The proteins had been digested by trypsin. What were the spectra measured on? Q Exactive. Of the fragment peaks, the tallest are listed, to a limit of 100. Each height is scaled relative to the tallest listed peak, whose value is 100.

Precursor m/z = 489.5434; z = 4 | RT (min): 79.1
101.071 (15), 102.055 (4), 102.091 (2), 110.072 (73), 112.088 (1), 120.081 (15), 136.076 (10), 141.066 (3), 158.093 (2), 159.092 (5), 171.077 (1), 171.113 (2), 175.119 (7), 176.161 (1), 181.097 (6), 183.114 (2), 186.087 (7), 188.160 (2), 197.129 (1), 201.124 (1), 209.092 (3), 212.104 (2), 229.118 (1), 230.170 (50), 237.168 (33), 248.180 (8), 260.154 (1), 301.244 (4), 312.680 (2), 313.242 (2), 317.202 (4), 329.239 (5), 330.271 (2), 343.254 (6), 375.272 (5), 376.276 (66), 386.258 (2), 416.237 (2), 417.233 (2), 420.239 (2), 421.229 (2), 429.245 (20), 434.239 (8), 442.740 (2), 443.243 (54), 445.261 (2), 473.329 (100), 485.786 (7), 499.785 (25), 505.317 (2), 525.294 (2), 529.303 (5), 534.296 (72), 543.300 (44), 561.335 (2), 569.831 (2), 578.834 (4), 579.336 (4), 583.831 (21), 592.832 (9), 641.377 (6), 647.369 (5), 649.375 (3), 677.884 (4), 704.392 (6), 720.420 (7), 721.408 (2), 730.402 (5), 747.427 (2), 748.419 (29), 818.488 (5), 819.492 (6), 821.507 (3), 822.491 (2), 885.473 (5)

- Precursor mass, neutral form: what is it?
  By the relation M = (m/z − 1.00728) × 4, M is 1954.144 Da.

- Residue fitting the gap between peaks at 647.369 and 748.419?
  That is a gap of 101.050, so it matches threonine (T) (residue mass 101.048).

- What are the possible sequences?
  {"(tmt)-VFGGGTHLSVLGQPK(tmt)": "99%"}

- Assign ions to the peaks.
  y1: 376.28
y2: 473.33
y2++: 237.17
b1: 329.24
b5: 647.37
b6: 748.42
b7: 885.47
b7++: 443.24
b8++: 499.79
b9++: 543.30
b10++: 592.83
b11++: 649.38
b12++: 677.88
y4-NH3: 641.38
b6-H2O: 730.40
b7-H2O++: 434.24
b9-H2O++: 534.30
b10-H2O++: 583.83
a1: 301.24
a6: 720.42
int(GQ-CO): 158.09
int(LG): 171.11
int(LS-H2O): 183.11
int(GQ): 186.09
int(LS): 201.12
imm. Q: 101.07
imm. H: 110.07
imm. F: 120.08
whole tag: 230.17

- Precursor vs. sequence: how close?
  Calc. m/z 489.5424, error +2.0 ppm.